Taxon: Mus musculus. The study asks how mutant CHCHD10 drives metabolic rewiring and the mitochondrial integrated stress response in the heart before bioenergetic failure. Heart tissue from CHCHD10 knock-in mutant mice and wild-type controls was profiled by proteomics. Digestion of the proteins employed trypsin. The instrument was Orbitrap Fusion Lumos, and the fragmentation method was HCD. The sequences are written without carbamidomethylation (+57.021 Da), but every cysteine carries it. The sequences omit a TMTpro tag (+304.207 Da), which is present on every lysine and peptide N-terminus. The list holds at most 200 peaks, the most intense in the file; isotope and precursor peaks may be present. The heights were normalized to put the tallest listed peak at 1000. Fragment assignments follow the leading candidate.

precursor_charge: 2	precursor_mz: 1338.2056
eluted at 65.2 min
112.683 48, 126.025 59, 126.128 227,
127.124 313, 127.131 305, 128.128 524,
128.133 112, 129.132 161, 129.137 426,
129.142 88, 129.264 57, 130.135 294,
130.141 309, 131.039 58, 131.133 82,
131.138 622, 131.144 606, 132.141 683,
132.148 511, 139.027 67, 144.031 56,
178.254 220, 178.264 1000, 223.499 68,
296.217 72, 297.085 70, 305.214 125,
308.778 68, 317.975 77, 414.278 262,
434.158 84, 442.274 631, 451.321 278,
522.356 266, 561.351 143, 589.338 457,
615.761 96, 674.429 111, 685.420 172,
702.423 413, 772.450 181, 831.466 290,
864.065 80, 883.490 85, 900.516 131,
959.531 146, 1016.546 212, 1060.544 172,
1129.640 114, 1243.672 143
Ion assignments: 132.141 = reporter, 442.274 = b1, 131.138 = reporter, 131.144 = reporter, 128.128 = reporter, 132.148 = reporter, 589.338 = b2, 129.137 = reporter, 702.423 = b3, 127.124 = reporter, 130.141 = reporter, 127.131 = reporter, 130.135 = reporter, 831.466 = b4, 451.321 = y1, 522.356 = y2, 414.278 = a1, 126.128 = reporter, 1016.546 = b6, 772.450 = y4, 685.420 = y3, 1060.544 = y6, 129.132 = reporter, 959.531 = b5, 1243.672 = b8, 561.351 = a2, 900.516 = y5, 305.214 = cleaved tag, 1129.640 = b7, 128.133 = reporter, 674.429 = a3, 129.142 = reporter, 883.490 = y5-NH3, 131.133 = reporter
What it could be:
- HFIEQGINVCLCQSYAK (99%)
Modified residues: only the fixed ones | Chemical formula: C106[13C]14H189N27[15N]4O33S2 | Share of listed intensity explained: 81% | Bond coverage: 14 of 16 | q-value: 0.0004 | Protein match: Aspartate aminotransferase, mitochondrial (Got2, P05202) | Taxon: Mus musculus | Neutral mass: 2674.397 Da